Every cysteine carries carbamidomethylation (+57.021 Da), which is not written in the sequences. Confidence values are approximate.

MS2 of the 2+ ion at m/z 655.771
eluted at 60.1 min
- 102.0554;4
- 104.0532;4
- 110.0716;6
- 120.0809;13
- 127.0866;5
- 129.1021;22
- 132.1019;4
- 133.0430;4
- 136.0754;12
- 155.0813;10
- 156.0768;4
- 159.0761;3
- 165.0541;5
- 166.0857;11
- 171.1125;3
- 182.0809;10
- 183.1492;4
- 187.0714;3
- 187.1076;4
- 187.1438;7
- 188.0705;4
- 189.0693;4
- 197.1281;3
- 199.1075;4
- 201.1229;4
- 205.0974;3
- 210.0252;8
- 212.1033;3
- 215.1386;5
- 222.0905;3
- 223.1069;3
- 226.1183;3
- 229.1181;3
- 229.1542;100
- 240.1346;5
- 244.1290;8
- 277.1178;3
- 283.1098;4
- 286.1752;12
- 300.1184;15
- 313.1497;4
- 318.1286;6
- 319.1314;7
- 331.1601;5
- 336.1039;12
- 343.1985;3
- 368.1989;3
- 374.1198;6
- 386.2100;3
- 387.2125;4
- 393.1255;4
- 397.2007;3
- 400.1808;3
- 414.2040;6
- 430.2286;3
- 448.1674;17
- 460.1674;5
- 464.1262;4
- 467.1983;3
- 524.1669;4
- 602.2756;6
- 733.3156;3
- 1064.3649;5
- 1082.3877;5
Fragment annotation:
132.1019 y1 +L
229.1542 y2 +P
286.1752 y3 +G
343.1985 y4 +G
430.2286 y5 +S
602.2756 y7 +GD
733.3156 y8 +M
244.1290 b3 +SGV
331.1601 b4 +S
1082.3877 b12
226.1183 b3-H2O
313.1497 b4-H2O
400.1808 b5-H2O
1064.3649 b12-H2O
212.1033 internal-GGP
464.1262 internal-CMGD
104.0532 M immonium
133.0430 C(cam) immonium
Likeliest peptide: SGVSSCMGDSGGPL
Estimated probability: 99%
Also possible: nothing close
Mods: only the fixed ones | Formula: C50H83N15O22S2 | Calculated mass: 1309.5279 Da | Matched intensity: 39% | Bond coverage: 9 of 13 | Observed mass: 1309.527 Da | Specificity: one end was not made by the enzyme | Order not shown by the fragments: S1-V3, S5-C6, G8-D9

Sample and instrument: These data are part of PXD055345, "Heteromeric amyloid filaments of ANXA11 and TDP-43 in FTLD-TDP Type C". In terms of species, the sample is from Homo sapiens. The protease here was chymotrypsin. Fragmentation: HCD; instrument: Q Exactive Plus.